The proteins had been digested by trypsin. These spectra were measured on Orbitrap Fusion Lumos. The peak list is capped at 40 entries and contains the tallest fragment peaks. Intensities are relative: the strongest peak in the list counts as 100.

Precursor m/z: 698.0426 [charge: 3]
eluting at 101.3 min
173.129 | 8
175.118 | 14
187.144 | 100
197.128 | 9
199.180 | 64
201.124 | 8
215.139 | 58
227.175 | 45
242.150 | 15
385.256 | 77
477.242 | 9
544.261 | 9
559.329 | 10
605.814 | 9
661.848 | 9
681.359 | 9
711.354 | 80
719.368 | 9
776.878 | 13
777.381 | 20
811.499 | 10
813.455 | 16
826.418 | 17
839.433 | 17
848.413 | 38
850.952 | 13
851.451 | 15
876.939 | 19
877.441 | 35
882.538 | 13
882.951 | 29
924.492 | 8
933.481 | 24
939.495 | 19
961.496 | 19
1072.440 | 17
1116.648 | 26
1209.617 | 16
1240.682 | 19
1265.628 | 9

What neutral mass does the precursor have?
2091.106 Da, obtained as 3 × (m/z − 1.00728).

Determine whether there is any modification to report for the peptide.
Nope.

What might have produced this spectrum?
#1 IILTVDDITFLHPHGGTSR - secure

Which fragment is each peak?
y1 175.118, y5 477.242, y7 711.354, y8 848.413, y9 961.496, y11 1209.617, y12²⁺ 661.848, y13²⁺ 719.368, y14²⁺ 776.878, y15²⁺ 826.418, y16²⁺ 876.939, y17²⁺ 933.481, b2 227.175, a2 199.180, internal TV-CO 173.129, internal LT-CO 187.144, internal LT-H2O 197.128, internal TV 201.124, internal LT 215.139, y14²⁺ M+1 777.381, y16²⁺ M+1 877.441